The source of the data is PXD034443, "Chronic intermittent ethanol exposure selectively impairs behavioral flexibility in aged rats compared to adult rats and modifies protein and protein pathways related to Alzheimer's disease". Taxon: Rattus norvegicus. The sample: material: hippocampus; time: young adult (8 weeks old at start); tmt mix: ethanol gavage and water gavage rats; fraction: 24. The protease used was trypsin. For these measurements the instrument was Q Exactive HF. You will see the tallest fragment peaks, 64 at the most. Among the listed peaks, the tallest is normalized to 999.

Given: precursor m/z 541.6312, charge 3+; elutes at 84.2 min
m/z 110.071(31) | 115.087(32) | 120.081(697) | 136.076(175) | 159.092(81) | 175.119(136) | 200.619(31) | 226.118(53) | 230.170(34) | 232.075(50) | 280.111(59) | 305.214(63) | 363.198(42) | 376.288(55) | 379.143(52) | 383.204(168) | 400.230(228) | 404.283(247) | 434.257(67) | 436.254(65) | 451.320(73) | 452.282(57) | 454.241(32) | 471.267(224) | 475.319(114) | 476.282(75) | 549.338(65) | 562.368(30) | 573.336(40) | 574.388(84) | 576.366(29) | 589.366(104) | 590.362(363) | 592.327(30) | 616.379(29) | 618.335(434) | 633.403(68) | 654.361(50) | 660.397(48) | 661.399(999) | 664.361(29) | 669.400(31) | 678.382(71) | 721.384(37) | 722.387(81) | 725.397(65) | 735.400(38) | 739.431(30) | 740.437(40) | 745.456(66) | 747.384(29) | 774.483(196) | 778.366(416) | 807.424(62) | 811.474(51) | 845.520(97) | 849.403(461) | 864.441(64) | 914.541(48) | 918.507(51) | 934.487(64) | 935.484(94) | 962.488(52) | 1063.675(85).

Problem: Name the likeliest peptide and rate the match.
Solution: [+304.2071]-VWAIAC[+57.0215]FAPQR
Confidence in the match: 99%
Not ruled out: n/a

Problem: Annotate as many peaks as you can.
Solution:
- y1, 175.119
- y3, 400.230
- y3 2+, 200.619
- y4, 471.267
- y5, 618.335
- y6, 778.366
- y7, 849.403
- y8, 962.488
- b1, 404.283
- b2, 590.362
- b3, 661.399
- b4, 774.483
- b5, 845.520
- y3-NH3, 383.204
- y4-NH3, 454.241
- a1, 376.288
- a2, 562.368
- a3, 633.403
- internal PQ, 226.118
- internal AC[+57.0215], 232.075
- internal AC[+57.0215]F, 379.143
- F immonium, 120.081
- W immonium, 159.092
- tag ion, 305.214